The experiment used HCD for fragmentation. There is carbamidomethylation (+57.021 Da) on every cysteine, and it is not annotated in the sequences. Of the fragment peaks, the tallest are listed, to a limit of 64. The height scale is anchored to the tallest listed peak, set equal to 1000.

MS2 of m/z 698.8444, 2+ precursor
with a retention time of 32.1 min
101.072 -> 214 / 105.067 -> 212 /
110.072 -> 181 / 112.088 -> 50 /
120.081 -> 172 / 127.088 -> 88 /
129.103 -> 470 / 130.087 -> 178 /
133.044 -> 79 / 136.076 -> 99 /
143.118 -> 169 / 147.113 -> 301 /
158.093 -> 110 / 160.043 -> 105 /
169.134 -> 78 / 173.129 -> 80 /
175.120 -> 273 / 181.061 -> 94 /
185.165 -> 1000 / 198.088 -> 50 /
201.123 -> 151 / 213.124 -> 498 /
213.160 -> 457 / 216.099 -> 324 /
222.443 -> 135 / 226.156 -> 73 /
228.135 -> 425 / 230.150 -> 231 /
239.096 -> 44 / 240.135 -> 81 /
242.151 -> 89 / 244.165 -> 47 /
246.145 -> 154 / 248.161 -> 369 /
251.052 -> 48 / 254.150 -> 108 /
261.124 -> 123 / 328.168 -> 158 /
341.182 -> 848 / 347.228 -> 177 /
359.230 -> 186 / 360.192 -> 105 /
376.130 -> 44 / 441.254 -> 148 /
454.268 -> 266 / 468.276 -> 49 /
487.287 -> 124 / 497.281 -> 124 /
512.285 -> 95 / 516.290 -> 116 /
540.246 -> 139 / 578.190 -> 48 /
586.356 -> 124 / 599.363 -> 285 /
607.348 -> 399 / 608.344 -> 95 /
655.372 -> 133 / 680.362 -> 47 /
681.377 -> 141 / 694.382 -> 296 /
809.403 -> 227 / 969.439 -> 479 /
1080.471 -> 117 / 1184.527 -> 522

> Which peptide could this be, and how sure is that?
VLSQCDSPYVTK
Probability correct: 0.99

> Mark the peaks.
- imm Q, 101.072
- y1-18, 129.103
- y1-17, 130.087
- imm C(cam), 133.044
- imm Y, 136.076
- y1, 147.113
- a2, 185.165
- b2, 213.160
- y2-18, 230.150
- y2, 248.161
- y3, 347.228
- internal-PYV, 360.192
- internal-SQC, 376.130
- y9-18^2, 540.246
- y5, 607.348
- y6, 694.382
- y7, 809.403
- y8, 969.439
- y9-17, 1080.471
- y10, 1184.527

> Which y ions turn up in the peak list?
y1, y2, y3, y5, y6, y7, y8 and y10.